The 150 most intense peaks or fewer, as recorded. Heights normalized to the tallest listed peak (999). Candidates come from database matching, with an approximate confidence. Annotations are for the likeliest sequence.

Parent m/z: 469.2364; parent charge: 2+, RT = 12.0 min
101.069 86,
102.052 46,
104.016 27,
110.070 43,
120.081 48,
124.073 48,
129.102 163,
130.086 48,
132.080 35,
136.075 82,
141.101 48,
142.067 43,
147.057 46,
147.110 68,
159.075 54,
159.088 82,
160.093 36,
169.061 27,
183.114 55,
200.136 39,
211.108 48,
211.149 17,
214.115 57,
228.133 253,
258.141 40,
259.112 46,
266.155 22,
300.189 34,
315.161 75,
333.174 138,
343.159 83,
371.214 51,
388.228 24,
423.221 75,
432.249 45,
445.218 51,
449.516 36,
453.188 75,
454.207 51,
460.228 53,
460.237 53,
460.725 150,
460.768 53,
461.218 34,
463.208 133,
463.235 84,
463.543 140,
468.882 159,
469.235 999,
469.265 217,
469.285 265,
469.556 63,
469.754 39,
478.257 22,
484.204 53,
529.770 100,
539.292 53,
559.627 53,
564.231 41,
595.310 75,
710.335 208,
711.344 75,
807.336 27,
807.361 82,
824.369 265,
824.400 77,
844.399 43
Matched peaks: 129.102 y1-H2O | 130.086 y1-NH3 | 136.075 imm(Y) | 147.110 y1 | 200.136 a2 | 211.108 b2-NH3 | 228.133 b2 | 315.161 a3 | 333.174 y2 | 343.159 b3 | 432.249 y3 | 460.228 precursor-H2O++ | 460.725 precursor-NH3++ | 469.235 precursor++ | 564.231 int DYVE(+57.02) | 595.310 y4 | 710.335 y5 | 711.344 y5 13C | 807.361 y6-NH3 | 824.369 y6
First choice: INDYVE(+57.02)K
Est. probability: 0.90
Elemental formula: C41H64N10O15
Theoretical neutral mass: 936.4553 Da
Mass error: +3.2 ppm
Share of listed intensity explained: 50%
Observed mass: 936.458 Da
Order not fixed by the main ion series: none

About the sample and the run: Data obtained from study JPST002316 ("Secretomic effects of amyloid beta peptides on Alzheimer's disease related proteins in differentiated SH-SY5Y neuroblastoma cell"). Derived from Homo sapiens. The sample: strain: SH-SY5Y; material: culture medium (secretome); differentiation: retinoic acid and BDNF; dose: 100 µg/mL; medium: DMEM with 10% FBS; method: nanoLC ZenoTOF 7600 DDA. Digested with trypsin. Which fragmentation method? HCD.